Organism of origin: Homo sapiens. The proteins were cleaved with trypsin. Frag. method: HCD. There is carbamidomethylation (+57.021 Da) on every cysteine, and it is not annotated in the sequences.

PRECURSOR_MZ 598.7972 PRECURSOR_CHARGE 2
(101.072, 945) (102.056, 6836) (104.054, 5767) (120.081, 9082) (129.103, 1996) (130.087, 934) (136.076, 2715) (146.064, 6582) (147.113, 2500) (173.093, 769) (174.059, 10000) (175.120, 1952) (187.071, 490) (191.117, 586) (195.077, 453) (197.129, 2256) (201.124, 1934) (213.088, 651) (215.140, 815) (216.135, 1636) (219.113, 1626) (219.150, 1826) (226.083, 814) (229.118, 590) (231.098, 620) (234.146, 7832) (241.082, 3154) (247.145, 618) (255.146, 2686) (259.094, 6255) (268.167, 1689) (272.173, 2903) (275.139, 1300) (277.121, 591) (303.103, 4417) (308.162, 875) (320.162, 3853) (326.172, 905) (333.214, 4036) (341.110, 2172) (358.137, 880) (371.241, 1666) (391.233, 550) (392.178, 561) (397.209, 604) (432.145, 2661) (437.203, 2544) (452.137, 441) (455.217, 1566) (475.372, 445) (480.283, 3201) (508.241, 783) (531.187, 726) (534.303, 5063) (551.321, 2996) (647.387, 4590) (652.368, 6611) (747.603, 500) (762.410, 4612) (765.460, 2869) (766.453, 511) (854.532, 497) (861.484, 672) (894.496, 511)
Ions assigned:
ion	m/z
y1 +K	147.113
y2 +S	234.146
y3 +V	333.214
y4 +F	480.283
y5 +A	551.321
y6 +T	652.368
y7 +L	765.460
y8 +E	894.496
b1 +[Acetyl]-M	174.059
b2 +E	303.103
b3 +E	432.145
y1-18	129.103
y1-17	130.087
y2-18	216.135
a1	146.064
internal TA	173.093
internal AF-28	191.117
internal LT-18	197.129
internal LT	215.140
internal AF	219.113
internal FV-28	219.150
internal EE-28	231.098
internal EE-18	241.082
internal FV	247.145
internal EE	259.094
internal TAF	320.162
imm(E)	102.056
imm(M)	104.054
imm(F)	120.081
Suggested sequence: [Acetyl]-MEELTAFVSK
Confidence: 99%
PTMs: acetylation on the N-terminus
Chemical formula: C53H85N11O18S
Monoisotopic mass: 1195.5795 Da
Bond coverage: 9 of 9
Order not fixed by the main ion series: none